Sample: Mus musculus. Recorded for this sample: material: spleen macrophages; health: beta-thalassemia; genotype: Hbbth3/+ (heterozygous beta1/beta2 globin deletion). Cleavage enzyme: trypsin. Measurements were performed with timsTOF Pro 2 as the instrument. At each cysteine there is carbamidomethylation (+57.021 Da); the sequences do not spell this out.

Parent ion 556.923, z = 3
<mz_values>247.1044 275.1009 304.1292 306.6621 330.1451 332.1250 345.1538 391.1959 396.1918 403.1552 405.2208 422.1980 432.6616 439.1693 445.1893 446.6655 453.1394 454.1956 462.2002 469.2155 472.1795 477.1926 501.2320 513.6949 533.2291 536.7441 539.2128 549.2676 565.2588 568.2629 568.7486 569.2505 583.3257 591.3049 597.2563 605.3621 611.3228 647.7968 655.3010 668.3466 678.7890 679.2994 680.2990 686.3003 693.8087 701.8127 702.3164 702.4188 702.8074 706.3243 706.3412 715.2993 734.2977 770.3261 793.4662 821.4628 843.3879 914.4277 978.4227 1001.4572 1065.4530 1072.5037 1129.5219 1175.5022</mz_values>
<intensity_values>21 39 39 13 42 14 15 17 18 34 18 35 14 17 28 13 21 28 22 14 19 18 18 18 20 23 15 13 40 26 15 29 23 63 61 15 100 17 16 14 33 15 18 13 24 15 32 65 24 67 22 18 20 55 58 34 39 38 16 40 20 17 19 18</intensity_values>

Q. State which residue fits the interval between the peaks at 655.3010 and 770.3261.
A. The interval measures 115.0251 and matches aspartate (D), residue mass 115.0269.

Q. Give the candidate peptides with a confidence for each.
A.
  AIQYGASAHDWM[+15.9949]FR - 0.99

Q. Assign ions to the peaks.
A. y(3) 469.2155, y(4) 655.3010, y(5) 770.3261, y(6)++ 454.1956, y(7) 978.4227, y(8) 1065.4530, y(8)++ 533.2291, y(9)++ 568.7486, y(10)++ 597.2563, y(11)++ 678.7890, y(3)-CH4SO 405.2208, y(4)-CH4SO 591.3049, y(5)-CH4SO 706.3243, y(6)-CH4SO 843.3879, y(6)-CH4SO++ 422.1980, y(6)-H2O++ 445.1893, y(7)-CH4SO 914.4277, y(8)-CH4SO 1001.4572, y(8)-CH4SO++ 501.2320, y(10)-H2O 1175.5022, y(10)-CH4SO++ 565.2588, y(12)-NH3++ 734.2977

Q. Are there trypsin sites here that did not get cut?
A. No, none.

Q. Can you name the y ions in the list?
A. y3, y4, y5, y6, y7, y8, y9, y10 and y11.